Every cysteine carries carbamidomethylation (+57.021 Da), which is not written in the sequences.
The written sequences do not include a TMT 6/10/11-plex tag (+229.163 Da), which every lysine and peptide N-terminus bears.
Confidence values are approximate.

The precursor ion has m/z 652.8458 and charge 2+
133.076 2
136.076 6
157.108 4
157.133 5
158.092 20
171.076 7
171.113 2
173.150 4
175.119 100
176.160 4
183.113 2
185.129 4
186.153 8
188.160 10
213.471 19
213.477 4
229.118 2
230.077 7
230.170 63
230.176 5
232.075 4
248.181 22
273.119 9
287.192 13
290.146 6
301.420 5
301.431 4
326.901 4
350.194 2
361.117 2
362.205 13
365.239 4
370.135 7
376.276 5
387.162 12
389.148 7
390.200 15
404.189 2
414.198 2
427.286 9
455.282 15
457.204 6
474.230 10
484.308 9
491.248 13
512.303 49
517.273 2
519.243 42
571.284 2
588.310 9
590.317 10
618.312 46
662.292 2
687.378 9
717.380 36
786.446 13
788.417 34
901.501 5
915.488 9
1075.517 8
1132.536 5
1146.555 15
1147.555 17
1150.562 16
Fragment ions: {"y1": 175.119, "y2": 290.146, "y3": 404.189, "y4": 517.273, "y5": 588.310, "y6": 687.378, "y7": 786.446, "y8": 915.488, "b1": 390.200, "b2": 519.243, "b3": 618.312, "b4": 717.380, "b5": 788.417, "b6": 901.501, "y1-H2O": 157.108, "y1-NH3": 158.092, "y2-NH3": 273.119, "y3-NH3": 387.162, "y5-NH3": 571.284, "a1": 362.205, "a2": 491.248, "a3": 590.317, "int. AL-CO": 157.133, "int. VA": 171.113, "int. AL": 185.129, "int. EV": 229.118, "int. ND": 230.077, "int. ALND": 414.198, "cleaved tag": 230.170}
Rank 1: CEVVALNDR (0.99)
Mods: only the fixed ones | Molecular formula: C51[13C]4H94N15[15N]O18S | Matched intensity: 61% | Backbone bonds with an ion: 8 of 8 | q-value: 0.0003 | Protein match: Junctional adhesion molecule C (Jam3, Q9D8B7) | Position in protein: 115-123

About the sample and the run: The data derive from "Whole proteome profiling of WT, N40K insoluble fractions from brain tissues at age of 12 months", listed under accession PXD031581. The biological material was derived from Mus musculus. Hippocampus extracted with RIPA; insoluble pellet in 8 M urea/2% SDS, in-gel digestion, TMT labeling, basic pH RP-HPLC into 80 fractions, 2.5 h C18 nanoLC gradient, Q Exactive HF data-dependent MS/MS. Experimental condition: run type: fraction series; material: hippocampus; time: 12 months of age; extract: RIPA-insoluble fraction (8 M urea, 2% SDS); tmt mix: wild type and N40K transgenic; fraction: 29. Proteins were proteolysed with trypsin. Measured on Q Exactive HF (HCD).